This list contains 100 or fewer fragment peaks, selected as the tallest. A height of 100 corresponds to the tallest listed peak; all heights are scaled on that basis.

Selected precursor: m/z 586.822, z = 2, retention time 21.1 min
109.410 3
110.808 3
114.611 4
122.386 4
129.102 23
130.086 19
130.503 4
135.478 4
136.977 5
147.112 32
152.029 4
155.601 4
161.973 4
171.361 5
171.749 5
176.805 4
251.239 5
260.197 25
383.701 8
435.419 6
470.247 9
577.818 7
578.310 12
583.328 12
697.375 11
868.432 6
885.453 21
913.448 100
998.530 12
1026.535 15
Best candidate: RANQINSEIK 0.99
PTMs: none
Molecular formula: C48H85N17O17
Calculated monoisotopic mass: 1171.6309 Da
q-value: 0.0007
Source protein: RNA polymerase Rpb6 (Fjoh_3468, A5FE80)
Position in protein: 37-46
Fragment annotation:
y_1-H2O: 129.102
y_1-NH3: 130.086
y_1: 147.112
y_2: 260.197
b_7-H2O^2: 383.701
b_4: 470.247
precursor-H2O^2: 577.818
precursor-NH3^2: 578.310
b_5: 583.328
b_6: 697.375
a_8: 885.453
b_8: 913.448
y_9-H2O: 998.530
b_9: 1026.535

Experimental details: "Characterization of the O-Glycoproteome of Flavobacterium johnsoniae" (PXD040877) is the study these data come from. This one is from Flavobacterium johnsoniae UW101. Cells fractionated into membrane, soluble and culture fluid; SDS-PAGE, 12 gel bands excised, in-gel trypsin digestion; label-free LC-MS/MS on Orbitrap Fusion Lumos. Digestion was done with trypsin. Note that the instrument was Orbitrap Fusion Lumos.